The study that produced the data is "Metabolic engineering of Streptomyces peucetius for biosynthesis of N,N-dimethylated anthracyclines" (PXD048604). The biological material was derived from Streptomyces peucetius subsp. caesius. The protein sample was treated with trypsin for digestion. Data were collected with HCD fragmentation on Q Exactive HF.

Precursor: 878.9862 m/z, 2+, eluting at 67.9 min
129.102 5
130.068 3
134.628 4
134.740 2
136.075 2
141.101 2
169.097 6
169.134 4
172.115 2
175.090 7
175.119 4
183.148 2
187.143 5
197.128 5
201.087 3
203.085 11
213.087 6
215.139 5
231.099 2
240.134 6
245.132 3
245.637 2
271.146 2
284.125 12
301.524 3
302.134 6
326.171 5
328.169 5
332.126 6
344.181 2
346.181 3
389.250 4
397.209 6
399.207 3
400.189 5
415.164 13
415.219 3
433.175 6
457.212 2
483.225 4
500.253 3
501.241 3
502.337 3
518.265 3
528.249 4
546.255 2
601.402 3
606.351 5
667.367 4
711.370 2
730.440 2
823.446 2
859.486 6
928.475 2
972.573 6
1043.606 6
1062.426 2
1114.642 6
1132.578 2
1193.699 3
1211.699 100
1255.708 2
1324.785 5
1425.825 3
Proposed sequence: MAETLPAALEEVLTLR
Certainty: 90%
Modified residues: none; Monoisotopic mass: 1755.9441 Da; Cleavages seen: 13 of 15; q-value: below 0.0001; Precursor neutral mass: 1755.958 Da
Fragment ions: 175.119 -> y1 | 389.250 -> y3 | 502.337 -> y4 | 601.402 -> y5 | 730.440 -> y6 | 859.486 -> y7 | 972.573 -> y8 | 1043.606 -> y9 | 1114.642 -> y10 | 1211.699 -> y11 | 606.351 -> y11++ | 1324.785 -> y12 | 1425.825 -> y13 | 203.085 -> b2 | 332.126 -> b3 | 433.175 -> b4 | 546.255 -> b5 | 1193.699 -> y11-H2O | 415.164 -> b4-H2O | 528.249 -> b5-H2O | 175.090 -> a2 | 518.265 -> a5 | 141.101 -> internal PA-CO | 169.097 -> internal PA | 187.143 -> internal TL-CO | 197.128 -> internal TL-H2O | 201.087 -> internal AE | 213.087 -> internal ET-H2O | 215.139 -> internal TL | 231.099 -> internal ET | 240.134 -> internal PAA | 284.125 -> internal AET-H2O | 302.134 -> internal AET | 326.171 -> internal ETL-H2O | 344.181 -> internal ETL | 415.219 -> internal AETL